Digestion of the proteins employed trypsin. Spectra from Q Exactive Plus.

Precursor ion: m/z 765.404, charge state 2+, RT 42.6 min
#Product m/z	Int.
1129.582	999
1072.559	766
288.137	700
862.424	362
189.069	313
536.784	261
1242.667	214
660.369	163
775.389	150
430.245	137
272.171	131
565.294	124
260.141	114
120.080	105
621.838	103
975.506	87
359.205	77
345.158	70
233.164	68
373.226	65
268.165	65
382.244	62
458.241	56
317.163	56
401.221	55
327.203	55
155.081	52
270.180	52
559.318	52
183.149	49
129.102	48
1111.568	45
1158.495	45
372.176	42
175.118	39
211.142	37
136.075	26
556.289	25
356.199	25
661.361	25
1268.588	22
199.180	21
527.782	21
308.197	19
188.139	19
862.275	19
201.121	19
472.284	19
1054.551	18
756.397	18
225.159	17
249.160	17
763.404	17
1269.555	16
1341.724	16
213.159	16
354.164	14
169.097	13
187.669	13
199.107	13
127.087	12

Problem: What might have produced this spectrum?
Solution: MGVLGPLSDTSLSPR, very strong, 99%

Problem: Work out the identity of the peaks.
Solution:
ion	m/z
y11	1129.582
y10	1072.559
b3	288.137
y8	862.424
b2	189.069
y10++	536.784
y12	1242.667
y6	660.369
y7	775.389
a5	430.245
y2	272.171
y11++	565.294
a3	260.141
y12++	621.838
y9	975.506
y3	359.205
a4	373.226
internal LGP	268.165
b5	458.241
b4	401.221
internal GVLG	327.203
internal GP	155.081
internal GVL	270.180
y5	559.318
internal PL-CO	183.149
y11-H2O	1111.568
y1	175.118
internal PL	211.142
y11-H2O++	556.289
y10-H2O++	527.782
internal LS	201.121
y4	472.284
y10-H2O	1054.551
precursor-H2O++	756.397
y13	1341.724
internal VL	213.159
internal GP-CO	127.087

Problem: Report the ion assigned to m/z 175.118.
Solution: What appears at m/z 175.118 is y1, namely the last residue (R), charge 1+.

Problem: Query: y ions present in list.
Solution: y1, y2, y3, y4, y5, y6, y7, y8, y9, y10, y11, y12 and y13.

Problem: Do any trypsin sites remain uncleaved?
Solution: It has none.

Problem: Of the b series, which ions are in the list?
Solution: b2, b3, b4 and b5.